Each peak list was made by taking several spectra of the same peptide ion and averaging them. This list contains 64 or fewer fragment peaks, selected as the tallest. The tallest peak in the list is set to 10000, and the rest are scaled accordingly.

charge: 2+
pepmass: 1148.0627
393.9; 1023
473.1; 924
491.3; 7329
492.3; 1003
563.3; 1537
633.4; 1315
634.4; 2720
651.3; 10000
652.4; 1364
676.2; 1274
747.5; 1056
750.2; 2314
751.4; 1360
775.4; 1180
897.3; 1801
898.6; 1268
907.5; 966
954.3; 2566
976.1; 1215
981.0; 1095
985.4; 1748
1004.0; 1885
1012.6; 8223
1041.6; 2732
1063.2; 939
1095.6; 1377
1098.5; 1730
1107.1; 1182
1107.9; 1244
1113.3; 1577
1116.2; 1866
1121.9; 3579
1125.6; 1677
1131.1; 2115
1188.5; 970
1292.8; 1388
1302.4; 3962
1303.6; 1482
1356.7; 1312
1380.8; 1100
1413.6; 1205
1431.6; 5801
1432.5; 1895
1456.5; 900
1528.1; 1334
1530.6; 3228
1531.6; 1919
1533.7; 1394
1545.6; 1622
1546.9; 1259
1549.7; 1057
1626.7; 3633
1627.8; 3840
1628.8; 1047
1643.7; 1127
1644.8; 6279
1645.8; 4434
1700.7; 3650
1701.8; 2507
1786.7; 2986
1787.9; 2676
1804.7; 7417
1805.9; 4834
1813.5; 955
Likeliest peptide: ASIPILGLVENM(ox)SGFVC(cam)PSC(cam)K
Conf.: very strong, 99%
Mods: oxidation on M12, carbamidomethylation on C17 and carbamidomethylation on C20
Molecular formula: C99H163N25O31S3
Calculated mass: 2294.1109 Da
Matched intensity: 64%
Protein: Cytosolic Fe-S cluster assembly factor nbp35 (nbp35, O94442)
Protein's organism: Schizosaccharomyces pombe
Identified fragments: y3 at 393.9, y4-H2O at 473.1, y4 at 491.3, y4+i at 492.3, b7-H2O at 634.4, y5 at 651.3, b8-H2O at 747.5, y6 at 750.2, y7 at 897.3, y16(2+) at 907.5, y8 at 954.3, y18(2+) at 1012.6, y9 at 1041.6, y10 at 1188.5, y11 at 1302.4, y11+i at 1303.6, b14-H2O at 1380.8, y12-H2O at 1413.6, y12 at 1431.6, y12+i at 1432.5, y13 at 1530.6, y13+i at 1531.6, b15 at 1545.6, b16-H2O or y14-NH3 at 1626.7, y14 at 1643.7, b16 at 1644.8, b16+i at 1645.8, y15 at 1700.7, y15+i at 1701.8, b17-H2O at 1786.7, b17 at 1804.7

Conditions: The sample is from Schizosaccharomyces pombe. Fragment ions were generated by CID. Fragments were measured at unit resolution, so match them within 0.5 m/z.